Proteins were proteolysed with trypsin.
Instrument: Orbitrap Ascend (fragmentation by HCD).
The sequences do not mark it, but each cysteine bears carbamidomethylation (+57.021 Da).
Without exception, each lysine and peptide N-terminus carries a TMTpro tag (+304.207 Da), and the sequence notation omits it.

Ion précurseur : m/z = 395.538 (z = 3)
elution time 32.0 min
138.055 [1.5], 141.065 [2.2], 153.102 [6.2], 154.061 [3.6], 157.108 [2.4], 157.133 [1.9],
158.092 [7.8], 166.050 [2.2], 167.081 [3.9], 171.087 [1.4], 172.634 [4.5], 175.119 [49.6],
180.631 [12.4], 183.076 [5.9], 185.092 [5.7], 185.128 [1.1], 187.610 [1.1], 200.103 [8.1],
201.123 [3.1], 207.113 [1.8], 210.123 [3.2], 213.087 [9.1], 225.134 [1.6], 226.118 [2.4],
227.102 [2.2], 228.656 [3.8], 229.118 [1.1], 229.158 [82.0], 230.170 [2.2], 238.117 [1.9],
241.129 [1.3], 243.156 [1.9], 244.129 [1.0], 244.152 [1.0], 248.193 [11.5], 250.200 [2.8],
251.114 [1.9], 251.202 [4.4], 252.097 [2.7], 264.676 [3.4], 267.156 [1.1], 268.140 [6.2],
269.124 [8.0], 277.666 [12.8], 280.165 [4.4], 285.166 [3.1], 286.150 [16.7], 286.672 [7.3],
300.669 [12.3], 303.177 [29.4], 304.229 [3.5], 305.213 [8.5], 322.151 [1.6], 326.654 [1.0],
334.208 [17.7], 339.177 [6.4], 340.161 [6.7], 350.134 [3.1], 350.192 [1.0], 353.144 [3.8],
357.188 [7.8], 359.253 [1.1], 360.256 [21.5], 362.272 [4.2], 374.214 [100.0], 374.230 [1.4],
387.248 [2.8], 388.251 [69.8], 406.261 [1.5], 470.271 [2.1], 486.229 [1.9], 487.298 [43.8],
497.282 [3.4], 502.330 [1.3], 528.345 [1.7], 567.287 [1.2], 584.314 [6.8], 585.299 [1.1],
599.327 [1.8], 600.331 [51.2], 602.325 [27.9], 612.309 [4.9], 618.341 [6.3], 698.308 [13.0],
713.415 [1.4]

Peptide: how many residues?
7 residues in total.

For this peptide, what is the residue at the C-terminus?
Arginine [R].

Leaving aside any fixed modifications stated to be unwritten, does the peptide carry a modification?
Yes. Modification entry: phosphorylation on T1.

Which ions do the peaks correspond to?
175.119 y1 +R, 303.177 y2 +Q, 374.214 y3 +A, 187.610 y3++, 487.298 y4 +I, 244.152 y4++, 602.325 y5 +D, 350.192 y6++ +P, 486.229 b1 +T(+79.97), 698.308 b3 +PD, 157.108 y1-H2O, 158.092 y1-NH3, 285.166 y2-H2O, 286.150 y2-NH3, 357.188 y3-NH3, 470.271 y4-NH3, 584.314 y5-H2O, 585.299 y5-NH3, 600.331 b3-H3PO4, 713.415 b4-H3PO4, 157.133 internal IA-CO, 185.092 internal PD-CO, 185.128 internal IA, 200.103 internal AQ, 201.123 internal DI-CO, 213.087 internal PD, 229.118 internal DI, 305.213 intact tag

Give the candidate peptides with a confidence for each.
T(+79.97)PDIAQR
Confidence: confident

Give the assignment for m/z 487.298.
The annotation at m/z 487.298 is y4, which stands for the last 4 residues (IAQR), charge 1+.